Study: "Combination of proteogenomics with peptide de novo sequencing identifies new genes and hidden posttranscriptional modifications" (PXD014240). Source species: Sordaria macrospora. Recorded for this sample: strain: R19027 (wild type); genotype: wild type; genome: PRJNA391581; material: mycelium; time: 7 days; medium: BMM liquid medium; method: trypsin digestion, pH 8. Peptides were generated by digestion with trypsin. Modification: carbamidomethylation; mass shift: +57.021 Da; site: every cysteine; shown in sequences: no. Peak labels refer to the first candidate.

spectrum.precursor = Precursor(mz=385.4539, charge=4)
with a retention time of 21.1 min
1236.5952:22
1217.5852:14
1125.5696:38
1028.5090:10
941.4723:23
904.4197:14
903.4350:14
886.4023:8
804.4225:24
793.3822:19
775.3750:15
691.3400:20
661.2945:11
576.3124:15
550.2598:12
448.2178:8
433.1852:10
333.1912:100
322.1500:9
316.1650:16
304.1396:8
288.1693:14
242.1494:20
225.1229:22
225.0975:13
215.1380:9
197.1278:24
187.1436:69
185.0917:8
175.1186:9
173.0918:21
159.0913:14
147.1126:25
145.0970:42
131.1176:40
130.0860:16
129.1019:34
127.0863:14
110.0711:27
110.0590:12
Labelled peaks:
147.1126 y1 +K
333.1912 y2 +W
448.2178 y3 +D
576.3124 y4 +K
691.3400 y5 +D
804.4225 y6 +I
941.4723 y7 +H
1028.5090 y8 +S
1125.5696 y9 +P
173.0918 b2 +AT
129.1019 y1-H2O
130.0860 y1-NH3
316.1650 y2-NH3
1236.5952 y10-NH3
145.0970 a2
185.0917 int. PS
187.1436 int. TL-CO
197.1278 int. TL-H2O
215.1380 int. TL
225.0975 int. SH
242.1494 int. LQ
304.1396 int. PSH-H2O
322.1500 int. PSH
550.2598 int. PSHID
110.0711 imm H
159.0913 imm W
Plausible peptides:
1. ATLQPSHIDKDWK (prob. 0.99)
Modified residues: none | Formula: C69H107N19O21 | Theoretical neutral mass: 1537.7889 Da | Explained intensity: 74% | Source protein: Kinesin motor domain-containing protein (SMACR_04212, A0A8S8ZIR7) | Order not shown by the fragments: A1-T2, L3-Q4